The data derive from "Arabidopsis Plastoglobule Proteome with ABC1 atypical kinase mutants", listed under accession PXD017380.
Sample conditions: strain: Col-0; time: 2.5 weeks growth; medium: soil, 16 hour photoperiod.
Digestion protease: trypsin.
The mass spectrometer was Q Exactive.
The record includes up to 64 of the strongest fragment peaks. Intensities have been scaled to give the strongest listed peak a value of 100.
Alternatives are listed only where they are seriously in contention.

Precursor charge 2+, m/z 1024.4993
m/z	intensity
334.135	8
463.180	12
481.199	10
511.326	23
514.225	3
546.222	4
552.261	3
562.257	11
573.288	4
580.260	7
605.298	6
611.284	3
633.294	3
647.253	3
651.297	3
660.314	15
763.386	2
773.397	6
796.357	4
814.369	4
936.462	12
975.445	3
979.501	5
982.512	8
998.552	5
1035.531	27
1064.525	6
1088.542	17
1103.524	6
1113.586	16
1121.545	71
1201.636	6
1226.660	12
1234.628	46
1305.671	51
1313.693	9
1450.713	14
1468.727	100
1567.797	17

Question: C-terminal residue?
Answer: Lysine (K).

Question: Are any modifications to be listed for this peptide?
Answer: No.

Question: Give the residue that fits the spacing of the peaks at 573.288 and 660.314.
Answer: Between the peaks lies a gap of 87.026, matching serine (S), for which the residue mass is 87.032.

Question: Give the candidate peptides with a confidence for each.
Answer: SYTEVYALGQYISMSAHK (99%)

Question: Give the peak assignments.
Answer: 334.135 (b_3-H2O) | 463.180 (b_4-H2O) | 481.199 (b_4) | 552.261 (y_10-H2O++) | 562.257 (b_5-H2O) | 573.288 (y_5) | 580.260 (b_5) | 660.314 (y_6) | 773.397 (y_7) | 796.357 (b_7-H2O) | 814.369 (b_7) | 936.462 (y_8) | 1064.525 (y_9) | 1103.524 (y_10-H2O) | 1121.545 (y_10) | 1234.628 (y_11) | 1305.671 (y_12) | 1450.713 (y_13-H2O) | 1468.727 (y_13) | 1567.797 (y_14)

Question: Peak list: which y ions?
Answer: y5, y6, y7, y8, y9, y10, y11, y12, y13 and y14.

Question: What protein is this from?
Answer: Large ribosomal subunit protein uL22c (rpl22, P56795), residues 9 to 26.

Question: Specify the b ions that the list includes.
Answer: b4, b5 and b7.